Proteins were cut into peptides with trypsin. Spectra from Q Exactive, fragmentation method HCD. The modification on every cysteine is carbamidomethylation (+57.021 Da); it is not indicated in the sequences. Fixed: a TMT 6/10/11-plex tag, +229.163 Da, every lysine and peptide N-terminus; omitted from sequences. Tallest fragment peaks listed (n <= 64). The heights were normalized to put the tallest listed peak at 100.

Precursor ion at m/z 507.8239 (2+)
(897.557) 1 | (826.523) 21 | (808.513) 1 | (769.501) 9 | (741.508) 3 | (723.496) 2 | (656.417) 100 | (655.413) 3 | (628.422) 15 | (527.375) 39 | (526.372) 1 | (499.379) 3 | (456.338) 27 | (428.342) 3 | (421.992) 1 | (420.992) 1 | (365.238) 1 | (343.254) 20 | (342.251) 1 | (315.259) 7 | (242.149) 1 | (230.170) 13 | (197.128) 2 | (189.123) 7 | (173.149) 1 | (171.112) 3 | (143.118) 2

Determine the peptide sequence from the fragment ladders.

Precursor m/z 507.8239 at 2+ works out to 1013.633 Da neutral mass.

The b series goes from the N-terminus, and its starting value is a proton (1.007):
b1 343.254: +342.247 = L/I with the terminal +229.16
b2 456.338: +113.084 = L/I
b3 527.375: +71.037 = A
b4 656.417: +129.042 = E
b5 769.501: +113.084 = L/I
b6 826.523: +57.022 = G
b7 897.557: +71.034 = A
Final b -> MH+ less water: 99.07 = V

The peptide comes out as LLAEIGAV, calculated mass 1013.632 Da. The mass differences alone cannot distinguish L from I.

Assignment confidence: 99%
Peak labels: {"171.112": "y2-H2O", "189.123": "y2", "230.170": "cleaved tag", "242.149": "IGA internal", "315.259": "a1", "343.254": "b1", "428.342": "a2", "456.338": "b2", "499.379": "a3", "527.375": "b3", "628.422": "a4", "656.417": "b4", "741.508": "a5", "769.501": "b5", "808.513": "b6-H2O", "826.523": "b6", "897.557": "b7"}